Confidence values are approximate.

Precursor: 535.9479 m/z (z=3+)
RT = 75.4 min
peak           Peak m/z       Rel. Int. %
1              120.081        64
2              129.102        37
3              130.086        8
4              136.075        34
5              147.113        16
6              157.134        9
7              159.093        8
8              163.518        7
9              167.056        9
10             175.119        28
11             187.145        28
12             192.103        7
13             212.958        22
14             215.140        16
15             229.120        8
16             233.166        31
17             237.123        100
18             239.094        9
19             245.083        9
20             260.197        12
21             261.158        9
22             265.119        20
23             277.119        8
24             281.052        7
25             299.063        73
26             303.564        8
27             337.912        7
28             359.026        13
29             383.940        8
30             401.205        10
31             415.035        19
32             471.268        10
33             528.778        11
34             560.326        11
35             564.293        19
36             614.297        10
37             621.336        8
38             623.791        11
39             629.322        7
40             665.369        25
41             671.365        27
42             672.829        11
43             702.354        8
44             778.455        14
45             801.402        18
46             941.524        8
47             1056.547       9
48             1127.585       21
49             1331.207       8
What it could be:
1. TYTLADYLKNTFR: 99%
Mods: none | Theoretical neutral mass: 1604.8199 Da | Error: +1.3 ppm | Matched intensity: 50% | Bond coverage: 7 of 12 | Order not fixed by the main ion series: T1-Y2, T3-L4, K9-F12
Explained peaks: immonium F = 120.081; immonium Y = 136.075; y1 = 175.119; TL-CO internal = 187.145; TL internal = 215.140; a2 = 237.123; b2 = 265.119; TLAD internal = 401.205; y7^2 = 471.268; y8^2 = 528.778; y9^2 = 564.293; y5 = 665.369; y11^2 = 671.365; y6 = 778.455; y7 = 941.524; y8 = 1056.547; y9 = 1127.585

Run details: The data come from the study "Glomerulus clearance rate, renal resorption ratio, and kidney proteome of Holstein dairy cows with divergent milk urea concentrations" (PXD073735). Species: Bos taurus. Experimental condition: strain: German Holstein; material: kidney cortex and medulla; medium: total mixed ration, 15% crude protein. The digestion used trypsin. The instrument used was Q Exactive HF.